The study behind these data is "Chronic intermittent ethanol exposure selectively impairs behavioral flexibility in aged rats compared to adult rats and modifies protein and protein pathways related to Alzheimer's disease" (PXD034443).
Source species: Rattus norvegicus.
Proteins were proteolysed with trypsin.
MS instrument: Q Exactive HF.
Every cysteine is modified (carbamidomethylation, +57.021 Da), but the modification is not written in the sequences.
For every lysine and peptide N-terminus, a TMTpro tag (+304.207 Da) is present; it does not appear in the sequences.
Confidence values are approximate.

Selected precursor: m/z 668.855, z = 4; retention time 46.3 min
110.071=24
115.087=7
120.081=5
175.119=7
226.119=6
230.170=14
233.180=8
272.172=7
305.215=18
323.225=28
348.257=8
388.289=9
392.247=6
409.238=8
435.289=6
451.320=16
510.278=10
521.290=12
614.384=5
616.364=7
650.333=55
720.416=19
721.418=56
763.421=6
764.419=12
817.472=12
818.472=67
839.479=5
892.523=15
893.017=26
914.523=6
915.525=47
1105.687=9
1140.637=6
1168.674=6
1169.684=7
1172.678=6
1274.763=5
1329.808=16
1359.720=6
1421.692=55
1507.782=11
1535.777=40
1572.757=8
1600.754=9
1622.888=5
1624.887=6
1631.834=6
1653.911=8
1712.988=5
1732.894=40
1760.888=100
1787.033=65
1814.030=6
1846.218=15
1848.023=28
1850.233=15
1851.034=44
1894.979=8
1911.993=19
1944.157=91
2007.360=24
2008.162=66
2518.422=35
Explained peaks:
immonium H	110.07
y(1)	175.12
y(2)	272.17
tag ion	305.22
b(1)	392.25
y(4)	510.28
b(2)	521.29
b(3)	650.33
y(6)	720.42
b(4)	763.42
y(7)	817.47
y(8)	914.52
Putative peptide: SEEIEEENRIPQPPPITHPR (probable, 90%)
Molecular formula: C110[13C]7H187N31[15N]2O38 | Theoretical neutral mass: 2671.3890 Da | Bond coverage: 10 of 19 | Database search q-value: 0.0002 | Protein: RILP-like protein 1 (Rilpl1, D3ZUQ0) | Protein's organism: Rattus norvegicus | Residues whose order the peaks leave open: E5-Q12, P15-I16, T17-H18